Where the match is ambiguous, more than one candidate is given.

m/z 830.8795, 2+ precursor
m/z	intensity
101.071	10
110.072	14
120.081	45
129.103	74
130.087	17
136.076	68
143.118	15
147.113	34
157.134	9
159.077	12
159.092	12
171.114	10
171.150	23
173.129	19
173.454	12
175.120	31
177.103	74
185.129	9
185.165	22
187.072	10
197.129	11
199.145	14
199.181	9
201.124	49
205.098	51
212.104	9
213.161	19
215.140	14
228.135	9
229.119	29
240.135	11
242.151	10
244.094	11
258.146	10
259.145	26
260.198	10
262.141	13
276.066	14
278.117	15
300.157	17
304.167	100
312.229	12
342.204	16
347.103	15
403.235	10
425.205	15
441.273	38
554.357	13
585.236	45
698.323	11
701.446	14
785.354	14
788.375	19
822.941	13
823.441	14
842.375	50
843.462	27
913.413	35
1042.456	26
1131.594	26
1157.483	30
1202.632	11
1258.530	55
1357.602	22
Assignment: GFVVTDEAGSIC[Carbamidomethyl]YDK (0.99)
Mods: carbamidomethylation on C12
Precursor error: -0.4 ppm
Cleavages seen: 13 of 14
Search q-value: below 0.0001
Observed mass: 1659.744 Da
Order not shown by the fragments: G1-F2
Ion assignments: 120.081 Imm-F | 129.103 y1-H2O+ | 130.087 y1-NH3+ | 136.076 Imm-Y | 147.113 y1+ | 171.150 internal-VV-CO | 173.129 internal-VT-CO | 177.103 a2+ | 199.145 internal-VV | 201.124 internal-VT | 205.098 b2+ | 240.135 internal-GSI-H2O | 258.146 internal-GSI | 262.141 y2+ | 304.167 b3+ | 403.235 b4+ | 425.205 y3+ | 585.236 y4+ | 698.323 y5+ | 785.354 y6+ | 842.375 y7+ | 913.413 y8+ | 1042.456 y9+ | 1157.483 y10+ | 1258.530 y11+ | 1357.602 y12+

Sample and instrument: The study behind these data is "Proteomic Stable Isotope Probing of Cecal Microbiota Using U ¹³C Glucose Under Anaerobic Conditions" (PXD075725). Sample details: organism: mouse cecal microbiota; treatment: 100% U-13C glucose labelling; medium: deoxygenated M9 medium with 0.3 g/L sodium thioglycolate; setting: anaerobic incubation. Protein cleavage by trypsin. Fragmentation: HCD; instrument: Orbitrap Fusion Lumos.